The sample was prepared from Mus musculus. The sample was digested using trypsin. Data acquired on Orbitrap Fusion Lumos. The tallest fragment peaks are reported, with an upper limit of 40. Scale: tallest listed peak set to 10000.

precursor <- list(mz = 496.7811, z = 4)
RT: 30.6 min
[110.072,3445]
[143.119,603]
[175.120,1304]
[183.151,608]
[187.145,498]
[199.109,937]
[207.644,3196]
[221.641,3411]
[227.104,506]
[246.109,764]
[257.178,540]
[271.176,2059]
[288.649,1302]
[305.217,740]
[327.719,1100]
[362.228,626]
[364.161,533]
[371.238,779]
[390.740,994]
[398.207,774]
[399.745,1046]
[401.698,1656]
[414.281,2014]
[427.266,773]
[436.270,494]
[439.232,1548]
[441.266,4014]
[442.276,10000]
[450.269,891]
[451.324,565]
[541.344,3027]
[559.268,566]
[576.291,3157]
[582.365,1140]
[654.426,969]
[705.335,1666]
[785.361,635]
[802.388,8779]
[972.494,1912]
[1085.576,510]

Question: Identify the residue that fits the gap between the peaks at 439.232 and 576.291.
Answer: The gap comes to 137.059. The residue that fits is histidine (H), residue mass 137.059.

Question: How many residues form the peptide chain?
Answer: 15 amino acid residues.

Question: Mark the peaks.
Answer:
- y1 +R, 175.12
- y3 +TY, 439.23
- y4 +H, 576.29
- y4++, 288.65
- y5 +E, 705.34
- y6 +P, 802.39
- y6++, 401.70
- y8 +GI, 972.49
- y9 +L, 1085.58
- b1 +[+304.2071]-H, 442.28
- b1++, 221.64
- b2 +V, 541.34
- b2++, 271.18
- b3 +L, 654.43
- b3++, 327.72
- b4++ +S, 371.24
- b5++ +G, 399.75
- b6++ +T, 450.27
- y4-NH3, 559.27
- y6-NH3, 785.36
- b4-H2O++, 362.23
- b5-H2O++, 390.74
- b6-H2O++, 441.27
- a1, 414.28
- internal-PE-CO, 199.11
- internal-PE, 227.10
- internal-SGT, 246.11
- internal-PEH, 364.16
- imm H, 110.07
- tag ion, 305.22

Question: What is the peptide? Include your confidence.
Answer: [+304.2071]-HVLSGTLGIPEHTYR (confidence 0.99)

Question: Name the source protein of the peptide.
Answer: Thy-1 membrane glycoprotein (Thy1, P01831), residues 62 to 76.

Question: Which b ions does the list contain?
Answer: b1, b2, b3, b4, b5 and b6.